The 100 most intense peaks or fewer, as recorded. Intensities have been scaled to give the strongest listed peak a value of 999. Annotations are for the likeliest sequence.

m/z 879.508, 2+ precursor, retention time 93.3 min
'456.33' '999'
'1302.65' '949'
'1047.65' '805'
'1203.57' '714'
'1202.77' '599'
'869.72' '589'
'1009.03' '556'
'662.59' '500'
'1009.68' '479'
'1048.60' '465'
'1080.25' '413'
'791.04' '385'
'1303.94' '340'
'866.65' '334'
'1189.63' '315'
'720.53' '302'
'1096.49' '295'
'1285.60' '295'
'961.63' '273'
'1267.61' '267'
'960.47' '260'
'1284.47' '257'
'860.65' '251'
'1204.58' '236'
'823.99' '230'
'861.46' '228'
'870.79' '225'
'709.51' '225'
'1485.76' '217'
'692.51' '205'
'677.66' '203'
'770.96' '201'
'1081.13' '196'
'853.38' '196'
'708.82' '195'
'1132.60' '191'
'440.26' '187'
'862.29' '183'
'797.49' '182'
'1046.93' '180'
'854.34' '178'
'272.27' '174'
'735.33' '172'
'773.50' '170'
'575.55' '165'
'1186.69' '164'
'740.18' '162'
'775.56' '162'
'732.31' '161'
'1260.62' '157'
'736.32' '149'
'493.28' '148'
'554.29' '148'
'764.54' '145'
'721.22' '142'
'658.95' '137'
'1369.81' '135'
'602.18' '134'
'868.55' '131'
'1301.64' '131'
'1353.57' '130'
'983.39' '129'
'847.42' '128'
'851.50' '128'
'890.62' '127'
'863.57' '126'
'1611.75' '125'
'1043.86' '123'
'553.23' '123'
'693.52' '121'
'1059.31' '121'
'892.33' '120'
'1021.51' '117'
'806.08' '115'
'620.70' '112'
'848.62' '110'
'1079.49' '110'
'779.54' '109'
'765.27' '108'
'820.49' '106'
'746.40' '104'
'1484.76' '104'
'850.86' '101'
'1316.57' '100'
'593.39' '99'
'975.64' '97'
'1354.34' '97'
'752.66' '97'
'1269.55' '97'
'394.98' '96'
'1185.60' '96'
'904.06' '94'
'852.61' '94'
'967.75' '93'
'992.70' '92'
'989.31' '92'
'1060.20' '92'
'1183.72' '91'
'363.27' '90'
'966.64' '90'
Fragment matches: 575.55 (y(5)), 662.59 (y(6) +S), 775.56 (y(7) +I), 890.62 (y(8) +D), 961.63 (y(9) +A), 1132.60 (y(11) +GN), 1189.63 (y(12) +G), 1303.94 (y(13) +N), 773.50 (y(15)^2+ +EI), 797.49 (b(8)), 868.55 (b(9) +A), 983.39 (b(10) +D), 1096.49 (b(11) +I), 1183.72 (b(12) +S), 851.50 (b(9)-17), 1079.49 (b(11)-17)
Top candidate: VIEINGGNADISLPIVK(+6)
Posterior probability: 0.99
Also possible: none
PTMs: a heavy SILAC label on K17 | Elemental formula: C72[13C]6H134N20O25 | Calculated mass: 1757.0030 Da | From protein: RQC trigger complex subunit CUE3 (CUE3, P53137) | Location: 8-24 | Measured neutral mass: 1757.001 Da

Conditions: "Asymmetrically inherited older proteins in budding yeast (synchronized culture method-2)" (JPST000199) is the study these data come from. Organism(s): Saccharomyces cerevisiae. The peptides come from proteins digested with trypsin. The experiment used LTQ Orbitrap as its mass spectrometer. Fragments were measured at unit resolution, so match them within 0.5 m/z.